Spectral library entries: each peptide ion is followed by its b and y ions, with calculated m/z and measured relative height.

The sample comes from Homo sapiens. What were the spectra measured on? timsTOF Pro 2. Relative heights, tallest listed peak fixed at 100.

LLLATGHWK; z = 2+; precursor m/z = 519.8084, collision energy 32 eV
227.175	70	b2
333.192	100	y2
340.259	82	b3
470.251	60	y3
527.273	34	y4
628.320	92	y5
699.357	85	y6
812.441	75	y7
925.525	10	y8

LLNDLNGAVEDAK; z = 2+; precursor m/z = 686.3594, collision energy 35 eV
341.218	79	b3
456.245	72	b4
561.288	17	y5
569.329	19	b5
683.372	69	b6
689.346	90	y7
803.389	100	y8
916.473	17	y9
1031.500	71	y10

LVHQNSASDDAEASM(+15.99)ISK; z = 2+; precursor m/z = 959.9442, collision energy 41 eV
347.229	24	y3
350.219	63	b3
478.277	60	b4
494.264	44	y4
581.296	46	y5
592.320	26	b5
652.333	44	y6
952.448	28	b9
967.440	100	y9

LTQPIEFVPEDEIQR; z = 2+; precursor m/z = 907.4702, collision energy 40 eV
215.139	44	b2
303.178	44	y2
343.198	79	b3
416.262	22	y3
440.250	24	b4
545.304	64	y4
553.334	46	b5
660.331	21	y5
682.377	45	b6
789.374	72	y6
829.445	43	b7
886.427	100	y7
928.514	44	b8
985.495	24	y8
1132.563	23	y9
1261.606	10	y10

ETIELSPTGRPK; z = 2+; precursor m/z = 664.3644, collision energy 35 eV
231.098	22	b2
344.182	32	b3
400.267	17	y3
457.288	31	y4
473.224	36	b4
558.336	6	y5
586.308	16	b5
655.389	77	y6
673.340	20	b6
742.421	100	y7
855.505	38	y8
984.547	28	y9

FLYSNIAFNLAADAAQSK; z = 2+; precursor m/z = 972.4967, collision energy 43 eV
433.241	62	y4
619.305	26	y6
625.298	100	b5
690.342	69	y7
738.382	67	b6
761.379	56	y8
1206.611	97	y12

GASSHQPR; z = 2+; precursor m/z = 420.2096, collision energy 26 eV
272.172	46	y2
440.189	100	b5
537.289	56	y4
624.321	18	y5
711.353	38	y6

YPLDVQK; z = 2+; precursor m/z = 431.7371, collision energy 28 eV
275.171	100	y2
374.240	83	y3
489.234	63	b4
489.267	67	y4
602.351	75	y5
699.404	21	y6